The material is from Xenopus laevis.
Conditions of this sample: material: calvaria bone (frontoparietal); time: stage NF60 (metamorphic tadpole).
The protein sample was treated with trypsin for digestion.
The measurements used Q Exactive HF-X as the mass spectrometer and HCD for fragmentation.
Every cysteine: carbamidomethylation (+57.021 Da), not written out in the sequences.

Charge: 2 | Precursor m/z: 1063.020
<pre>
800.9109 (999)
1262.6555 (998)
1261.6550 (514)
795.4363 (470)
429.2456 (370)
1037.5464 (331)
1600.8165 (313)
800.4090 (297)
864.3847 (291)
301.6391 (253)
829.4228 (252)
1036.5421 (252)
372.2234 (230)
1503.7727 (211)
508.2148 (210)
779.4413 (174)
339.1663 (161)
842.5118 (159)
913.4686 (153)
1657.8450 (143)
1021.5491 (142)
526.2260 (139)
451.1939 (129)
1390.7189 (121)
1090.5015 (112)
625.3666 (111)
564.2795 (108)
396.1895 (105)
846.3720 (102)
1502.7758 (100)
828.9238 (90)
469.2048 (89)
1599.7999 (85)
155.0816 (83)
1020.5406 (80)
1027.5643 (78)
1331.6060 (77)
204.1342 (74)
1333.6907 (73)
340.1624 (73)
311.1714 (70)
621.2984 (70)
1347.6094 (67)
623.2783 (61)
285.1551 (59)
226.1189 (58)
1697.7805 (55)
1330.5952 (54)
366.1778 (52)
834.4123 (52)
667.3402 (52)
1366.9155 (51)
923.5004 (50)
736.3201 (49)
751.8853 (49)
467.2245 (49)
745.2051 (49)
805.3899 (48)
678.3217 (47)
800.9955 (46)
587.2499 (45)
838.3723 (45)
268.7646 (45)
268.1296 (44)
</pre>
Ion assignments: 204.1342 [y2], 372.2234 [y4], 429.2456 [y5], 625.3666 [y7], 795.4363 [y9], 923.5004 [y11], 1036.5421 [y12], 1261.6550 [y15], 751.8853 [y18++], 1599.7999 [y19], 800.4090 [y19++], 828.9238 [y20++], 469.2048 [b6], 526.2260 [b7], 623.2783 [b8], 736.3201 [b9], 864.3847 [b11], 1330.5952 [b17], 451.1939 [b6-H2O], 508.2148 [b7-H2O], 846.3720 [b11-H2O], 226.1189 [int. GPA], 268.1296 [int. GPP[+15.9949]], 311.1714 [int. GPVG], 339.1663 [int. AGPP[+15.9949]], 396.1895 [int. P[+15.9949]GAPG], 467.2245 [int. P[+15.9949]GAPGA], 1331.6060 [b17 13C]
Sequence: GEGGPAGPP[+15.9949]GAPGAP[+15.9949]GAP[+15.9949]GPVGPAGK
Estimated confidence: 35%
Other contenders: none
Measured neutral mass: 2124.025 Da